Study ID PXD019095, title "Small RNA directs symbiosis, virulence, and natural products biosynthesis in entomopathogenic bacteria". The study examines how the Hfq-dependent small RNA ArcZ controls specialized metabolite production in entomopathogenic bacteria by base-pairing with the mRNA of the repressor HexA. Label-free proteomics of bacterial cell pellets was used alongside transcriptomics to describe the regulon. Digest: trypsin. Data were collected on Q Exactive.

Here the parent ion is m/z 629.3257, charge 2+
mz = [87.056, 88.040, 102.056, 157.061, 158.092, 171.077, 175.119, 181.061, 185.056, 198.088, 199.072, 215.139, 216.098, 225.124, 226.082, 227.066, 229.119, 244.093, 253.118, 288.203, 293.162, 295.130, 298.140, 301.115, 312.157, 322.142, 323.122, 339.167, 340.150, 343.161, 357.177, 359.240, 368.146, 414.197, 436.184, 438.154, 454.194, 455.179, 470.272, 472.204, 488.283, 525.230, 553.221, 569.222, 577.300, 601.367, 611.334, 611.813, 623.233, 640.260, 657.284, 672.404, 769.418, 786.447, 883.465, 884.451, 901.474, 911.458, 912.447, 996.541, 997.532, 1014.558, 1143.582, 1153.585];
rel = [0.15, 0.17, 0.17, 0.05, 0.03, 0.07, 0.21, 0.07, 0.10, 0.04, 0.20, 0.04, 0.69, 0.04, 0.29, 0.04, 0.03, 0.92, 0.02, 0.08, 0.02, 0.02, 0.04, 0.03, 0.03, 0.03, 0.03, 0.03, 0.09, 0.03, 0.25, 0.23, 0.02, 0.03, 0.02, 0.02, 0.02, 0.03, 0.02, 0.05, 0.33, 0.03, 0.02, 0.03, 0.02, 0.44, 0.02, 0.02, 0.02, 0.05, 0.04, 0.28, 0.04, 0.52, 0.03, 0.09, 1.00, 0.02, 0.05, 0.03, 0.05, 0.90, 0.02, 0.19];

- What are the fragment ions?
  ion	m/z
y1	175.119
y2	288.203
y3	359.240
y4	488.283
y5	601.367
y6	672.404
y7	786.447
y8	901.474
y9	1014.558
b2	244.093
b3	357.177
b4	472.204
b6	657.284
y1-NH3	158.092
y4-H2O	470.272
y7-NH3	769.418
y8-H2O	883.465
y8-NH3	884.451
y9-H2O	996.541
y9-NH3	997.532
b2-H2O	226.082
b2-NH3	227.066
b3-H2O	339.167
b3-NH3	340.150
b4-H2O	454.194
b4-NH3	455.179
b5-NH3	569.222
b6-NH3	640.260
a1	87.056
a2	216.098
internal-LD	229.119
internal-DNA	301.115
internal-LDN	343.161
internal-LDNA	414.197
imm D	88.040
imm E	102.056

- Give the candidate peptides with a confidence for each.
  NELDNALEALR
ID confidence: very strong
Runners-up: none